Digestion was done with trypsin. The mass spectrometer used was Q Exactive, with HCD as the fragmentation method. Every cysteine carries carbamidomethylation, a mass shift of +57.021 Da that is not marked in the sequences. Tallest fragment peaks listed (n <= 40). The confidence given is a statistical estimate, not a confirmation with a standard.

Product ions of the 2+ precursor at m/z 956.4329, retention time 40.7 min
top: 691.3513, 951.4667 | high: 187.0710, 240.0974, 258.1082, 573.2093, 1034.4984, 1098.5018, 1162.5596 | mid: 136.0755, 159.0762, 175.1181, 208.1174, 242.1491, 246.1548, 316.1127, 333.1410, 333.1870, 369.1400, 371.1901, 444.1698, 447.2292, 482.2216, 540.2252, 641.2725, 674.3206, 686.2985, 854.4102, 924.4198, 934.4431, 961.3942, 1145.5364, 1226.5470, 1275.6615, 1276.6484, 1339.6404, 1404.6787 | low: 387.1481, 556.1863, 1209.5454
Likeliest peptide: DAEQELQM(+15.99)PYPFNSAR - 0.99
Mods: oxidation on M8
Chemical formula: C82H122N22O29S
Calculated mass: 1910.8469 Da
Bond coverage: 13 of 15
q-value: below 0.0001
Observed mass: 1910.851 Da
Peaks accounted for:
mz,ion
136.0755,imm. Y
159.0762,a2
175.1181,y1
187.0710,b2
240.0974,internal EQ-H2O
242.1491,internal LQ
246.1548,y2
258.1082,internal EQ
316.1127,b3
333.1870,y3
369.1400,internal EQE-H2O
371.1901,internal QEL
387.1481,internal EQE
444.1698,b4
447.2292,y4
556.1863,b5-NH3
573.2093,b5
674.3206,y6-NH3
686.2985,b6
691.3513,y6
854.4102,y7
934.4431,y8-NH3
951.4667,y8
961.3942,b8
1034.4984,y9-CH4SO
1098.5018,y9
1162.5596,y10-CH4SO
1209.5454,y10-NH3
1226.5470,y10
1339.6404,y11
1404.6787,y12-CH4SO